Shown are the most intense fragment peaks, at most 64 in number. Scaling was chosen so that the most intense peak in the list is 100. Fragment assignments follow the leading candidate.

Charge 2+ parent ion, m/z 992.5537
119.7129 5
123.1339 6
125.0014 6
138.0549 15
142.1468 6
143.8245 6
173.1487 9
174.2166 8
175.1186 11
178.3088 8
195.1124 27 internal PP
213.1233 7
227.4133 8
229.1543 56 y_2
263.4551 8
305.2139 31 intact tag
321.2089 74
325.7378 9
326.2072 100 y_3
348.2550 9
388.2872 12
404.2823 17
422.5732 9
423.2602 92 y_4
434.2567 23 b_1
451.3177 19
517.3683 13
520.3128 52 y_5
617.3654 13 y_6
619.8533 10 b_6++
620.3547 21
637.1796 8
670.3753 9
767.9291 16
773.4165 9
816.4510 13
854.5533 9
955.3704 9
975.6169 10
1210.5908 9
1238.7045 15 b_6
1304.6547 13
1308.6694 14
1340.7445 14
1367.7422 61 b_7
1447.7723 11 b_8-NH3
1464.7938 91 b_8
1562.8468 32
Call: (+304.21)-ESNK(+304.21)GNEPPPPPL
ID confidence: 99%
Could also be: n/a
Formula: C76[13C]14H144N18[15N]4O27
Calculated mass: 1983.0922 Da
Precursor mass error: +0.3 ppm
Share of listed intensity explained: 56%
Bonds covered: 7 of 12
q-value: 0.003
Measured neutral mass: 1983.093 Da

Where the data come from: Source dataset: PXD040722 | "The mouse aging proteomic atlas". Taxon: Mus musculus. Conditions of this sample: strain: C57BL/6J; genotype: wild type; mixed in run: ages 6, 15, 24 and 30 months. For digestion, trypsin was used. Instrument of acquisition: Orbitrap Fusion Lumos.